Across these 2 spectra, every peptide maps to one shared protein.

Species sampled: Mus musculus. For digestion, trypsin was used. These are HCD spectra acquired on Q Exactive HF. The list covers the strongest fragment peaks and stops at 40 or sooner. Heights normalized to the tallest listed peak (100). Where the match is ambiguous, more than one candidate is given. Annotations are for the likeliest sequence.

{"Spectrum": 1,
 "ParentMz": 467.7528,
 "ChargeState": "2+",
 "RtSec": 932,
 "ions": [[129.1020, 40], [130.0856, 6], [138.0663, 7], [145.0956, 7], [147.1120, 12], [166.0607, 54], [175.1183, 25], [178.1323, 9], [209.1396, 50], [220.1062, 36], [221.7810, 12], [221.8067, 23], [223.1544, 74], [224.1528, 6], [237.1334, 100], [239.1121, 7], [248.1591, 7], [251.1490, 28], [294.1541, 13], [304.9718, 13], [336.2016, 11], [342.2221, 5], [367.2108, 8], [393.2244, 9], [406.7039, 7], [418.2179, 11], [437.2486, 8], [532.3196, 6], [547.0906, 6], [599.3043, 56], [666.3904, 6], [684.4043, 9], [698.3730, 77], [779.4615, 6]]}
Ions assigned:
175.1183: y1 +R
599.3043: y5
698.3730: y6 +V
418.2179: y7^2+ +H
237.1334: b2 +VH
336.2016: b3 +V
393.2244: b4 +G
209.1396: a2
294.1541: internal-HVG
Best match: VHVGHVMR
Conf.: 98%

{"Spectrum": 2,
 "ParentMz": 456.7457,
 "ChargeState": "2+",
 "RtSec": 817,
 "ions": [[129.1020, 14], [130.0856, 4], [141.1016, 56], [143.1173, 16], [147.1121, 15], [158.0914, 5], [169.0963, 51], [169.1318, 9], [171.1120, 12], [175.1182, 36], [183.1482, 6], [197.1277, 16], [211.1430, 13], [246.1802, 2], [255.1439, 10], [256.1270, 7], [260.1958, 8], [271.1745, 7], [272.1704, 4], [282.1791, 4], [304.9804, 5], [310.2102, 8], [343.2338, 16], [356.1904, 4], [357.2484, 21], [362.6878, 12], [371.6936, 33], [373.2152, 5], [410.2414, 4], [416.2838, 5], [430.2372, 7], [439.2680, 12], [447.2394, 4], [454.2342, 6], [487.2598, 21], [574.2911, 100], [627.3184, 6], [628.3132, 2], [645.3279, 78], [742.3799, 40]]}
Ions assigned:
175.1182: y1 +R
373.2152: y3 +PT
430.2372: y4 +G
487.2598: y5 +G
574.2911: y6 +S
645.3279: y7 +A
742.3799: y8 +P
371.6936: y8^2+
171.1120: b2 +VA
158.0914: y1-NH3
356.1904: y3-NH3
627.3184: y7-H2O
362.6878: y8-H2O^2+
143.1173: a2
141.1016: internal-AP-CO
169.0963: internal-AP
256.1270: internal-PAS
Best match: VAPASGGPTR
Conf.: 98%

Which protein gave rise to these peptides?
Solute carrier family 4 (anion exchanger), member 1, adaptor protein (Slc4a1ap, E9PX68).

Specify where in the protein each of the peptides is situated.
VAPASGGPTR (87-96), VHVGHVMR (203-210).

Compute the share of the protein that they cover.
18 of 744 residues; coverage 2%.